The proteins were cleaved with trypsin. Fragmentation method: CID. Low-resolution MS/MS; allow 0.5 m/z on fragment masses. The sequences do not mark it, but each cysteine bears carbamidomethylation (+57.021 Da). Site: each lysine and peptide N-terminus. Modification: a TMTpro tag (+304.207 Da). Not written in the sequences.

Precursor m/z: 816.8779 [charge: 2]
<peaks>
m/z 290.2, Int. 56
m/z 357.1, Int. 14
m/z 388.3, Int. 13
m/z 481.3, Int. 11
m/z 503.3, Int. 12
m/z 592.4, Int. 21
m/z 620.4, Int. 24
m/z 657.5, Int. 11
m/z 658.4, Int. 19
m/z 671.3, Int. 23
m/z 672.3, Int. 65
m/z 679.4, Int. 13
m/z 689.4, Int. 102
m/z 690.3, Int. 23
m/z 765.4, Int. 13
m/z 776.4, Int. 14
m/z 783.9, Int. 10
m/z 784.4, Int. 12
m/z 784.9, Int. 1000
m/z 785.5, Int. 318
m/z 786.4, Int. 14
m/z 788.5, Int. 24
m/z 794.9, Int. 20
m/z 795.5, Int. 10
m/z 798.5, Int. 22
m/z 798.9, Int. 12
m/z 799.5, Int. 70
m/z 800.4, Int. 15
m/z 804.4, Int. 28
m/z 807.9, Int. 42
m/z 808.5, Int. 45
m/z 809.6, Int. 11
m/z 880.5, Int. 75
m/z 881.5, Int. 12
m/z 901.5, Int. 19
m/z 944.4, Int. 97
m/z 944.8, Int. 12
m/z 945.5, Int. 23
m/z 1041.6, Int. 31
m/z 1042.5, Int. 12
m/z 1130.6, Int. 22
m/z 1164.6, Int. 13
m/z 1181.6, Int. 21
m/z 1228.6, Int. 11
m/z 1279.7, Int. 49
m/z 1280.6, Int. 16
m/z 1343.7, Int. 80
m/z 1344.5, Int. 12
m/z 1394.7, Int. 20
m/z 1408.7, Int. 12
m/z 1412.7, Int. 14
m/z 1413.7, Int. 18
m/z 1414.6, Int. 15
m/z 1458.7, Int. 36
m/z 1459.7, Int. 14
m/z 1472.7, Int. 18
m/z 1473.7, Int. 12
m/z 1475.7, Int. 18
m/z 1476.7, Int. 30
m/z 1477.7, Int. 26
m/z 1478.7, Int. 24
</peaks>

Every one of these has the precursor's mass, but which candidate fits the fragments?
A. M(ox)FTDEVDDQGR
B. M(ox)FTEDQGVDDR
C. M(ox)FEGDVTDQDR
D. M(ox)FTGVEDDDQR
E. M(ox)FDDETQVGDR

M(ox)FTEDQGVDDR (B). How many b and y ions match? 4 for A, 8 for B, 5 for C, 2 for D and 5 for E.

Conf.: 99%
Assigned peaks: 290.2 = y2 | 671.3 = y6-H2O | 689.4 = y6 | 690.3 = y6 iso1 | 804.4 = y7 | 807.9 = parent-H2O++ | 944.4 = b5 | 1181.6 = y10 | 1228.6 = b8 | 1343.7 = b9 | 1344.5 = b9 iso1 | 1458.7 = b10 | 1459.7 = b10 iso1